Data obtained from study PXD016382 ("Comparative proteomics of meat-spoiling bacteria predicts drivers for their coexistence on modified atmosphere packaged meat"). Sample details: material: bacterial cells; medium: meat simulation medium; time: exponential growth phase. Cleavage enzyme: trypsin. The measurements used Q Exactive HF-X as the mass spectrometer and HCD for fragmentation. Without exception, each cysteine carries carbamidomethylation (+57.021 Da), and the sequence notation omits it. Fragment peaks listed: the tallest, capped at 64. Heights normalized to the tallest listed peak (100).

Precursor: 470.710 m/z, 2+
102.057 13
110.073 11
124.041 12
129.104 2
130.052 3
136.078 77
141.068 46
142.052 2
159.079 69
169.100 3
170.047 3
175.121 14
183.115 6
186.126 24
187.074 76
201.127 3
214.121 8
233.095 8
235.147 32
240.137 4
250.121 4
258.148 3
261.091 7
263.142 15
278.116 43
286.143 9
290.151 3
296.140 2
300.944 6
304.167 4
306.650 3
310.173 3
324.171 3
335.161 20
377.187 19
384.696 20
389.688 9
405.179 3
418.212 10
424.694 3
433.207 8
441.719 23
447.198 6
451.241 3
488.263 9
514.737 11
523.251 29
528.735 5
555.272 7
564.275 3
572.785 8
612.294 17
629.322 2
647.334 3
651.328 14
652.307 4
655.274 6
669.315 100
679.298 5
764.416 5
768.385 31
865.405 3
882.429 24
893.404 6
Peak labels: 175.121 -> y1; 290.151 -> y2; 405.179 -> y3; 655.274 -> y5; 187.074 -> b2; 286.143 -> b3; 102.057 -> a1; 159.079 -> a2; 258.148 -> a3; 136.078 -> imm. Y
Interpretation: EGVSYDDR
Est. probability: 98%
Mods: none
Formula: C38H57N11O17
Calculated mass: 939.3934 Da
Share of listed intensity explained: 29%
Taxon: Carnobacterium divergens
Precursor neutral mass: 939.405 Da
Order not fixed by the main ion series: E1-G2, S4-Y5
Another precursor seems to contribute: ASHITHLYNAQR [z=3] - 296.140 -> b3; 488.263 -> y4; 647.334 -> b6; 651.328 -> y5; 764.416 -> y6